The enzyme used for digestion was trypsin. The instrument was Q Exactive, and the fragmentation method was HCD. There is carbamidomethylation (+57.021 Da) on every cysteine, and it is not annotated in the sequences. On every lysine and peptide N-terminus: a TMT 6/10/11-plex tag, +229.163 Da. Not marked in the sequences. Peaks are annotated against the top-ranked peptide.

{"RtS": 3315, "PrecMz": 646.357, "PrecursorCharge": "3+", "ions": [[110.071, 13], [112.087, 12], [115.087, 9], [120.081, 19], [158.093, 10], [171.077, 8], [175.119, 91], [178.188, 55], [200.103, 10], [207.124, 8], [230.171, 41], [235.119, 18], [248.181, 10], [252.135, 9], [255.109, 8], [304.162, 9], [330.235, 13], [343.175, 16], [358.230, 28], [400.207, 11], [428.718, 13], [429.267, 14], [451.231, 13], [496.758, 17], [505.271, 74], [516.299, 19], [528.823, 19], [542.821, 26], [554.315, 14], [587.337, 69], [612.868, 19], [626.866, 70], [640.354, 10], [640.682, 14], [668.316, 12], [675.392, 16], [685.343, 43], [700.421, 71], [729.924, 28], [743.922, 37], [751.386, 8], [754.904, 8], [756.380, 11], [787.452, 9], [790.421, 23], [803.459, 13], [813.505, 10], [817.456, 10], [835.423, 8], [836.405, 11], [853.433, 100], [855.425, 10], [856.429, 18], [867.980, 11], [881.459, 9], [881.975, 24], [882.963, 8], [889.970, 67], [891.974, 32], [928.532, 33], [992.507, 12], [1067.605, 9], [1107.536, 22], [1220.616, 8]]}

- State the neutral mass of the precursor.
  1936.049 Da, found by subtracting 1.00728 from the m/z and multiplying the difference by 3.

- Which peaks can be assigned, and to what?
  175.12  y1
304.16  y2
451.23  y3
685.34  y5
343.18  y5^2
756.38  y6
853.43  y7
505.27  y8^2
754.90  y13^2
790.42  y14^2
358.23  b1
429.27  b2
516.30  b3
587.34  b4
700.42  b5
813.51  b6
928.53  b7
542.82  b8^2
626.87  b10^2
675.39  b11^2
743.92  b12^2
817.46  b13^2
881.98  b14^2
158.09  y1-NH3
668.32  y5-NH3
835.42  y7-H2O
836.41  y7-NH3
992.51  y8-NH3
496.76  y8-NH3^2
1107.54  y9-NH3
1220.62  y10-NH3
1067.61  b8-NH3
330.24  a1
640.35  parent-H2O^3
640.68  parent-NH3^3
207.12  int PH-CO
235.12  int PH
110.07  imm(H)
112.09  imm(R-NH3)
120.08  imm(F)
230.17  whole tag

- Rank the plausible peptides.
  QASALIDRPAPHFER
Estimated probability: 0.99

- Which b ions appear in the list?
  b1, b2, b3, b4, b5, b6, b7, b8, b10, b11, b12, b13 and b14.

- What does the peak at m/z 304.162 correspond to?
  m/z 304.162 is labelled y2, which refers to the last 2 residues (ER), charge 1+.